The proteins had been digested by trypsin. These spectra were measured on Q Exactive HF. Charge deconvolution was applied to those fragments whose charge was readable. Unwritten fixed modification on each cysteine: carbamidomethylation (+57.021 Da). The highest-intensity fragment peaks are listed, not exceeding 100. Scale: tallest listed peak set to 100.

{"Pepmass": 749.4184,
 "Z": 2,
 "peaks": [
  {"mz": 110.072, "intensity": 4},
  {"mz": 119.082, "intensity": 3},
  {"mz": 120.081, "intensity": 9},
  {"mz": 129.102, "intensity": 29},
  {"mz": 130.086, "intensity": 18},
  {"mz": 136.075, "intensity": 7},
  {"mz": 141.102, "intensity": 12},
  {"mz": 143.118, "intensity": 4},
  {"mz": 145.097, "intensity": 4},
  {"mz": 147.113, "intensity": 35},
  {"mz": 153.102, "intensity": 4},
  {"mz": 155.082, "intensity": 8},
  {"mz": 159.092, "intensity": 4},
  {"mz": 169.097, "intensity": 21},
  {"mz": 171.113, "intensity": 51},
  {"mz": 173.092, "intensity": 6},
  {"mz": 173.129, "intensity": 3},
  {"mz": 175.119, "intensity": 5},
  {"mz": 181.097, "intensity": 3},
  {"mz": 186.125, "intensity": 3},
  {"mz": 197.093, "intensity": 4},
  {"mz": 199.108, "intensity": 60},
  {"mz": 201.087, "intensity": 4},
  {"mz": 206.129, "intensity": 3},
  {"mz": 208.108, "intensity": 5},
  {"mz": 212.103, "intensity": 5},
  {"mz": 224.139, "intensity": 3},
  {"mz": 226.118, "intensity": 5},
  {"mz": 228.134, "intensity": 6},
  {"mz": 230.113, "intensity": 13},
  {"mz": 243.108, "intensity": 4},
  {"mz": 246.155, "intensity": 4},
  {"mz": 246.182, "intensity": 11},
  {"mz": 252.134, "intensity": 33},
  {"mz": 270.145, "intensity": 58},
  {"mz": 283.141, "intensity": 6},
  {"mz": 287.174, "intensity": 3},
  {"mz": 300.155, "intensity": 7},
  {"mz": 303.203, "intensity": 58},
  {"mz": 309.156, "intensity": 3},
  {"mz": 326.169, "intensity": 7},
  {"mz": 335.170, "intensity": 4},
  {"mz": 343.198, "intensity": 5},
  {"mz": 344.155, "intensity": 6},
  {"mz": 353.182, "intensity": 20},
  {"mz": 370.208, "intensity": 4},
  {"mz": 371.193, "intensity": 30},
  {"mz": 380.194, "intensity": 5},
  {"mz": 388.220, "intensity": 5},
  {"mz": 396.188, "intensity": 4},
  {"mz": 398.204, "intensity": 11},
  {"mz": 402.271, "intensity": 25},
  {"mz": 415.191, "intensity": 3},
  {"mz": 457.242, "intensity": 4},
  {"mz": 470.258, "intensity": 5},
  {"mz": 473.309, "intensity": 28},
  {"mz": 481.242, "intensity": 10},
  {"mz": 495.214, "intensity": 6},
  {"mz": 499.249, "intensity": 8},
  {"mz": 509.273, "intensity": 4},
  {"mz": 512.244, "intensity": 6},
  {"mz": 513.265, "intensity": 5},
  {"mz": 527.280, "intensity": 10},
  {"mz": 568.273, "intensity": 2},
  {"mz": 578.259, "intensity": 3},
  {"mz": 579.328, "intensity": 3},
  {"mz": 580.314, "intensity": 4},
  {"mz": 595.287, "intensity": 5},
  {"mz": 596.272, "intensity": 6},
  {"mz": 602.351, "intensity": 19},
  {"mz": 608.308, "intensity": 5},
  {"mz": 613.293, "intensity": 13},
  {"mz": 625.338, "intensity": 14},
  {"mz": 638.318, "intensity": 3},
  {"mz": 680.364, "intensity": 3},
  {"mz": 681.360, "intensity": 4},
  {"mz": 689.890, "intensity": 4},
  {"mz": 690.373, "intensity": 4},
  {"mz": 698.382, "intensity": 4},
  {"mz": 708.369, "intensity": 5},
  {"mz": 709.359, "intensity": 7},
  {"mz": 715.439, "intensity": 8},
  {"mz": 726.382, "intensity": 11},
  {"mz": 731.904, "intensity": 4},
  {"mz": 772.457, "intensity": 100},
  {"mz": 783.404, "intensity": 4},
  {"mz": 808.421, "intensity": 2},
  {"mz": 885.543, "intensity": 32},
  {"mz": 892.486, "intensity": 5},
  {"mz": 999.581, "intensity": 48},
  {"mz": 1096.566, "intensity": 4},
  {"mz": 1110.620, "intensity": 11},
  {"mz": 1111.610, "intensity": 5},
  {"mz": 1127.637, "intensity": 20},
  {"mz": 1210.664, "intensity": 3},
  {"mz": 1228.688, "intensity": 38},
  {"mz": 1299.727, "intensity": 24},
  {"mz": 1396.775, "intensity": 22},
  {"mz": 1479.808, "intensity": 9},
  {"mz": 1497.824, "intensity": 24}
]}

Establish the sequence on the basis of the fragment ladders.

The precursor sits at m/z 749.4184 with charge 2+, so the neutral mass is 1496.822 Da.

With water plus a proton (19.018) as the starting point, the y ladder from the C-terminus reads:
y1 147.113: +128.095 = K
y2 246.182: +99.069 = V
y3 303.203: +57.021 = G
y4 402.271: +99.068 = V
y5 473.309: +71.038 = A
y6 602.351: +129.042 = E
y7 715.439: +113.088 = L/I
y8 772.457: +57.018 = G
y9 885.543: +113.086 = L/I
y10 999.581: +114.038 = N
y11 1127.637: +128.056 = Q
y12 1228.688: +101.051 = T
y13 1299.727: +71.039 = A
y14 1396.775: +97.048 = P
The whole peptide (MH+) lies 101.05 above the last y ion, matching T

For the b series, read from the N-terminus and start from a proton (1.007):
b2 199.108: +198.101 = tentatively P + T, order unknown
b3 270.145: +71.037 = A
b4 371.193: +101.048 = T
b5 499.249: +128.056 = Q
b6 613.293: +114.044 = N
b7 726.382: +113.089 = L/I
b8 783.404: +57.022 = G
b(n) 1096.566: +313.162 = a gap of unknown composition

With a calculated mass of 1496.820 Da, TPATQNIGLEAVGVK is the matched peptide. Note that the steps do not separate L from I.

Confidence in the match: 0.99
Peak identities:
m/z 129.102: y1-H2O
m/z 130.086: y1-NH3
m/z 141.102: int(PA-CO)
m/z 145.097: int(AT-CO)
m/z 147.113: y1
m/z 155.082: int(AT-H2O)
m/z 169.097: int(PA)
m/z 171.113: a2
m/z 173.092: int(AT)
m/z 181.097: b2-H2O
m/z 199.108: b2
m/z 201.087: int(EA)
m/z 212.103: int(TQ-H2O)
m/z 228.134: int(NI)
m/z 230.113: int(TQ)
m/z 243.108: int(QN)
m/z 246.182: y2
m/z 252.134: b3-H2O
m/z 270.145: b3
m/z 300.155: int(GLE)
m/z 303.203: y3
m/z 343.198: a4
m/z 344.155: int(TQN)
m/z 353.182: b4-H2O
m/z 371.193: b4
m/z 398.204: int(PATQ)
m/z 402.271: y4
m/z 415.191: int(ATQN)
m/z 457.242: int(TQNI)
m/z 473.309: y5
m/z 481.242: b5-H2O
m/z 499.249: b5
m/z 512.244: int(PATQN)
m/z 595.287: b6-H2O
m/z 596.272: b6-NH3
m/z 602.351: y6
m/z 613.293: b6
m/z 689.890: y14-H2O++
m/z 690.373: y14-NH3++
m/z 698.382: a7
m/z 708.369: b7-H2O
m/z 709.359: b7-NH3
m/z 715.439: y7
m/z 726.382: b7
m/z 772.457: y8
m/z 783.404: b8
m/z 885.543: y9
m/z 999.581: y10
m/z 1096.566: b11
m/z 1110.620: y11-NH3
m/z 1127.637: y11
m/z 1228.688: y12
m/z 1299.727: y13
m/z 1396.775: y14
m/z 1497.824: prec